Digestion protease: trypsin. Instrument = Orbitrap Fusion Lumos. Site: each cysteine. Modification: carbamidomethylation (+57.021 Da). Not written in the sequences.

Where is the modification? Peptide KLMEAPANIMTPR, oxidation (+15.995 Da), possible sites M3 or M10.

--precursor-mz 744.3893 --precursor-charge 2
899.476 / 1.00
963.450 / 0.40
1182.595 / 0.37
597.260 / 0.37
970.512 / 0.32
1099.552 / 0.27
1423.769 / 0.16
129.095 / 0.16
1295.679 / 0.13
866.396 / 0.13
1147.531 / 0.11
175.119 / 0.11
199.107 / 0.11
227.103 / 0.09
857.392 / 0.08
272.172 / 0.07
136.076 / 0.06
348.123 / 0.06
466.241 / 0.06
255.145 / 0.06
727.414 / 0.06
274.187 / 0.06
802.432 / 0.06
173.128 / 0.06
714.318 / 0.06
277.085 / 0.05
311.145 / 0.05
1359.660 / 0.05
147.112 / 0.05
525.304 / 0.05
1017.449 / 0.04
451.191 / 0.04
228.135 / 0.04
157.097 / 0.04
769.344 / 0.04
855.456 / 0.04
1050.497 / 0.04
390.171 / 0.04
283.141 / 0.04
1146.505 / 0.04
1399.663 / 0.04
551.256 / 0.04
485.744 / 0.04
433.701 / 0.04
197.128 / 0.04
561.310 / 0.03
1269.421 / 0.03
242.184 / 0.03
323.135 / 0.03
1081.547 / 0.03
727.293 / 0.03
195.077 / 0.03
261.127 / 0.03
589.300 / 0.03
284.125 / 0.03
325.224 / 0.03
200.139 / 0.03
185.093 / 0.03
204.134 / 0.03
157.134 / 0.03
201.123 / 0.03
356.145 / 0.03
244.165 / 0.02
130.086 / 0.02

Looking at y8 at 899.476, y9 at 970.512 and y10 at 1099.552, the match is with M3, not with M10. KLM[Oxidation]EAPANIMTPR, modified at M3.

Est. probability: 0.99
Ions assigned:
mz,ion
175.119,y1
242.184,b2
255.145,y2-NH3
272.172,y2
283.141,int(PAN)
325.224,b3-CH4SO
348.123,int(M[Oxidation]EA)
390.171,int(LM[Oxidation]E)
525.304,b5-CH4SO
561.310,a5
589.300,b5
899.476,y8
970.512,y9
1081.547,y10-H2O
1099.552,y10
1182.595,y11-CH4SO
1295.679,y12-CH4SO
1359.660,y12